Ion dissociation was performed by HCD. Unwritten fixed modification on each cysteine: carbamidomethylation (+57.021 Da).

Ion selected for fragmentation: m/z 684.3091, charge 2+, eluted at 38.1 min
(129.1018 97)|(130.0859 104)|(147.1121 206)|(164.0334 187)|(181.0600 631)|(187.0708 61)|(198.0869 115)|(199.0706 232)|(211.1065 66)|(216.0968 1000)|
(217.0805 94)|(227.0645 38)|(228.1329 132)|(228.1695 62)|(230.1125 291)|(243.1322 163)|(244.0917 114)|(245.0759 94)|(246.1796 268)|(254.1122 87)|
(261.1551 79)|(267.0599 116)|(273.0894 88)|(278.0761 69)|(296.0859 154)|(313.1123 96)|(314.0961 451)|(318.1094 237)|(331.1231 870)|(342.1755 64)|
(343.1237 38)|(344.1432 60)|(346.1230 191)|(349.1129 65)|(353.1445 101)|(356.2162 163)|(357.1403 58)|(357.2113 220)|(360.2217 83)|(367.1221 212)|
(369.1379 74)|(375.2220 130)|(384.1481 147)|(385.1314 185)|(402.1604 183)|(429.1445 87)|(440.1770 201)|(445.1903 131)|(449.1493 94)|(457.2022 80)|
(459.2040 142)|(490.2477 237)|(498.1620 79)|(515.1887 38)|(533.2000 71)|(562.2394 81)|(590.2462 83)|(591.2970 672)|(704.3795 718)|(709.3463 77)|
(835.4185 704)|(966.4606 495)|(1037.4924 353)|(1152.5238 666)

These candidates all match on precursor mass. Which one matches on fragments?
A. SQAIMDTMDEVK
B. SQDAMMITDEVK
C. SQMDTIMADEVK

B

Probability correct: 0.99
Peak assignments:
129.10 → y1-H2O
130.09 → y1-NH3
147.11 → y1
187.07 → internal-DA
198.09 → b2-H2O
199.07 → b2-NH3
216.10 → b2
217.08 → internal-TD
227.06 → internal-DE-H2O
228.17 → y2-H2O
244.09 → internal-QD
245.08 → internal-DE
246.18 → y2
313.11 → b3-H2O
314.10 → b3-NH3
318.11 → internal-DAM
331.12 → b3
344.14 → internal-DEV
346.12 → internal-TDE
357.21 → y3-H2O
375.22 → y3
384.15 → b4-H2O
385.13 → b4-NH3
402.16 → b4
445.19 → internal-TDEV
449.15 → internal-DAMM
459.20 → internal-ITDE
490.25 → y4
515.19 → b5-H2O
533.20 → b5
591.30 → y5
704.38 → y6
835.42 → y7
966.46 → y8
1037.49 → y9
1152.52 → y10